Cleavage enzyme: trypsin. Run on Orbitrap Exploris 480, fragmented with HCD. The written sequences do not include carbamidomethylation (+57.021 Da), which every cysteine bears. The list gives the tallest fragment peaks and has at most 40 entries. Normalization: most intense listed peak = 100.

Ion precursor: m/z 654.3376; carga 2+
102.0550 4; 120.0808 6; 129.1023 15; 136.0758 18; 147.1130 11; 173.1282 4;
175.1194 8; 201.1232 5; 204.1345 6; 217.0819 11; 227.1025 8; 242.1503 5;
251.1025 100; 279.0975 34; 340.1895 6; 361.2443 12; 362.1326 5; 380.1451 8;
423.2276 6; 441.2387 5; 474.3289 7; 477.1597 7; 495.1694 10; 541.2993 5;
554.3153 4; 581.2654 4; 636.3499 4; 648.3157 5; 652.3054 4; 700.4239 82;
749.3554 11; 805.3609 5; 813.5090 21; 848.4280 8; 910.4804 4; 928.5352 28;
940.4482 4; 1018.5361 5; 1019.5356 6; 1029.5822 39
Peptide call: DYTDLPEITLK
Posterior probability: 0.99
Modifications: none; Formula: C59H94N12O21; Monoisotopic mass: 1306.6656 Da; Error: -3.8 ppm; Share of listed intensity explained: 80%; Bonds covered: 7 of 10; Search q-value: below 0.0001; Residues whose order the peaks leave open: D1-Y2, P6-E7, T9-L10
Peak assignments: 102.06 is immonium E; 129.10 is y1-H2O; 136.08 is immonium Y; 147.11 is y1; 217.08 is TD internal; 227.10 is PE internal; 251.10 is a2; 279.10 is b2; 340.19 is LPE internal; 361.24 is y3; 362.13 is b3-H2O; 380.15 is b3; 474.33 is y4; 477.16 is b4-H2O; 495.17 is b4; 554.32 is PEITL internal; 700.42 is y6; 813.51 is y7; 928.54 is y8; 1029.58 is y9